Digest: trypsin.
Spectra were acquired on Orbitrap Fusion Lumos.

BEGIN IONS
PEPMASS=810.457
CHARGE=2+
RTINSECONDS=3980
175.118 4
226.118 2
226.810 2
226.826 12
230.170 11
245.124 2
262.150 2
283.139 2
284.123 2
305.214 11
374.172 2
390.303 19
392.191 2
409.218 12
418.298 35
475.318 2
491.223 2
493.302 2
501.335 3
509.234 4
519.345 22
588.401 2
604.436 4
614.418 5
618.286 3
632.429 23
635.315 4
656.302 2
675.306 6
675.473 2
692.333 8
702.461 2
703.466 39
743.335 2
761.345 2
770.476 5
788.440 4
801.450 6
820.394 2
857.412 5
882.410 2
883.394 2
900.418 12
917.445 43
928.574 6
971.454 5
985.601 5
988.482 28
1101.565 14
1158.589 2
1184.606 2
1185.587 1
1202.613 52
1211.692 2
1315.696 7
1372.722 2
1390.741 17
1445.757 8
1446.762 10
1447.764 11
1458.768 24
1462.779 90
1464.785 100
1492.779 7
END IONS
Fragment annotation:
mz,ion
175.12,y1
262.15,y2
409.22,y3
635.32,y5
692.33,y6
820.39,y7
917.45,y8
988.48,y9
1101.57,y10
1202.61,y11
418.30,b1
519.35,b2
632.43,b3
703.47,b4
928.57,b6
985.60,b7
1211.69,b9
245.12,y2-NH3
392.19,y3-NH3
618.29,y5-NH3
675.31,y6-NH3
900.42,y8-NH3
971.45,y9-NH3
1184.61,y11-H2O
1185.59,y11-NH3
501.34,b2-H2O
614.42,b3-H2O
390.30,a1
604.44,a3
675.47,a4
801.45,precursor-H2O++
226.12,int PQ
283.14,int PQG
284.12,int GPE
374.17,int PEF
509.23,int PQGPE
656.30,int PQGPEF
305.21,intact tag
Peptide: [+304.2071]-ITIAPQGPEFSR - near certain
Mods: a TMTpro tag on the N-terminus
Chemical formula: C67[13C]7H119N17[15N]2O21
Calculated monoisotopic mass: 1618.9003 Da
Cleavages seen: 10 of 11
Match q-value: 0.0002
Neutral mass: 1618.899 Da
Residues whose order the peaks leave open: P8-E9